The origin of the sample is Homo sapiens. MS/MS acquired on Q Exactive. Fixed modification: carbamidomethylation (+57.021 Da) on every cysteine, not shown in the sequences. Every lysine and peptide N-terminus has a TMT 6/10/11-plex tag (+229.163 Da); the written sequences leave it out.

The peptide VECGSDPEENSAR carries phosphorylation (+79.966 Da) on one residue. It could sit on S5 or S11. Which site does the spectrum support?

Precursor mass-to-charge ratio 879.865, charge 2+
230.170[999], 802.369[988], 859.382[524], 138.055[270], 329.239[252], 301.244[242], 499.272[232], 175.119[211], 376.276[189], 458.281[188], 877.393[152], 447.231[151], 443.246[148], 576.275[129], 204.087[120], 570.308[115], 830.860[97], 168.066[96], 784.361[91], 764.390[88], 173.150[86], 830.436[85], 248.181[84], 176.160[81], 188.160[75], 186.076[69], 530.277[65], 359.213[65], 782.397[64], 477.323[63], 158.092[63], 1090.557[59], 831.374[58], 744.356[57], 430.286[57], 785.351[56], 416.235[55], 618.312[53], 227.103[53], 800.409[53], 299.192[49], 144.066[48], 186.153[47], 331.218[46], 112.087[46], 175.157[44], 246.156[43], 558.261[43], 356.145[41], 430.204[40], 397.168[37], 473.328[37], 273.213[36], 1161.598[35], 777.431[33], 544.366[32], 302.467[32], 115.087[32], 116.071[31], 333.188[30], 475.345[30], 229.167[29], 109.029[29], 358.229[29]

The assignment to S5 agrees with y4 at 447.231, y5 at 576.275 and y7 at 802.369, while the assignment to S11 does not. The residue carrying it is S5: VECGS(ph)DPEENSAR.

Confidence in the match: 99%
Assignments: {"175.12": "y1", "246.16": "y2", "333.19": "y3", "447.23": "y4", "576.28": "y5", "802.37": "y7", "329.24": "b1", "458.28": "b2", "618.31": "b3", "158.09": "y1-NH3", "430.20": "y4-NH3", "558.26": "y5-H2O", "784.36": "y7-H2O", "744.36": "b5-H3PO4", "859.38": "b6-H3PO4", "301.24": "a1", "430.29": "a2", "227.10": "int(PE)", "356.15": "int(PEE)", "112.09": "immonium R-NH3", "230.17": "cleaved tag", "785.35": "y7-H2O iso1"}